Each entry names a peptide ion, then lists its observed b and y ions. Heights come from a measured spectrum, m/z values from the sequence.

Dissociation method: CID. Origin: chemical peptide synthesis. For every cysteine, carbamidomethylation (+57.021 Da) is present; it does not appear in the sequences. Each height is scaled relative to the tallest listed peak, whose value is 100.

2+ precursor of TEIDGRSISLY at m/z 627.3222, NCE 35
182.0812 6 y1
231.0975 28 b2
295.1652 20 y2
344.1816 10 b3
382.1973 17 y3
436.7273 3 b8++
459.2086 10 b4
480.2433 17 b9++
495.2813 3 y4
512.2771 46 y9++
516.2300 1 b5
536.7853 79 b10++
576.7984 2 y10++
582.3134 6 y5
672.3311 13 b6
738.4145 4 y6
759.3632 7 b7
795.4359 24 y7
872.4472 100 b8
910.4629 59 y8
959.4792 67 b9
1023.5469 78 y9
1072.5634 52 b10

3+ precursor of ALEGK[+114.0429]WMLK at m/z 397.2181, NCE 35
147.1128 5 y1
185.1284 27 b2
260.1969 6 y2
289.1620 2 y4++
307.1689 4 b5++
314.1711 4 b3
371.1925 2 b4
391.2374 11 y3
410.2309 2 y5++
438.7416 22 y6++
465.7287 5 b7++
503.2629 100 y7++
522.2708 1 b8++
559.8050 12 y8++
577.3167 11 y4
613.3304 1 b5

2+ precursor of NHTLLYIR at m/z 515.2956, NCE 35
175.1190 3 y1
252.1091 54 b2
288.2030 3 y2
353.1568 11 b3
451.2664 14 y3
458.2742 19 y7++
466.2408 6 b4
564.3504 17 y4
579.3250 8 b5
677.4344 40 y5
742.3882 3 b6
778.4822 100 y6
855.4723 3 b7

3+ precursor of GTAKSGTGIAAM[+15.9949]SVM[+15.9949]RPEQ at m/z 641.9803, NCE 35
330.6692 2 b8++
338.6578 1 y5++
358.2085 2 b4
373.1718 21 y3
387.2112 3 b9++
388.1920 3 y6++
422.7298 8 b10++
431.7080 6 y7++
458.2484 10 b11++
502.2620 2 b6
505.2257 16 y8++
529.2729 43 y4
531.7661 15 b12++
540.7443 15 y9++
575.2820 5 b13++
576.2628 12 y10++
603.3097 6 b7
624.8163 33 b14++
632.8049 14 y11++
660.3311 4 b8
661.3156 3 y12++
676.3083 45 y5
698.3340 44 b15++
711.8394 2 y13++
740.3502 2 y14++
773.4152 13 b9
775.3767 15 y6
776.3845 100 b16++
783.8661 1 y15++
824.9109 8 b17++
844.4523 14 b10
862.4088 20 y7
883.4322 1 y17++
889.4322 93 b18++
915.4894 9 b11
1009.4442 7 y8
1062.5248 3 b12
1080.4812 3 y9

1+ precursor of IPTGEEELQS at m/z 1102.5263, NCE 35
476.2351 1 y4
498.2558 3 b5
605.2777 2 y5
627.2985 7 b6
734.3203 2 y6
756.3410 22 b7
791.3417 3 y7
869.4251 32 b8
892.3894 6 y8
989.4422 5 y9
997.4836 100 b9

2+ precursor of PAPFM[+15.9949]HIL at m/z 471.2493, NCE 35
169.0972 26 b2
245.1860 8 y2
349.1600 16 b6++
382.2449 4 y3
387.2044 79 y6++
405.7020 100 b7++
413.2183 3 b4
422.7229 6 y7++
529.2803 5 y4
560.2537 2 b5
676.3487 4 y5
697.3126 30 b6
773.4014 65 y6
810.3967 7 b7
844.4386 3 y7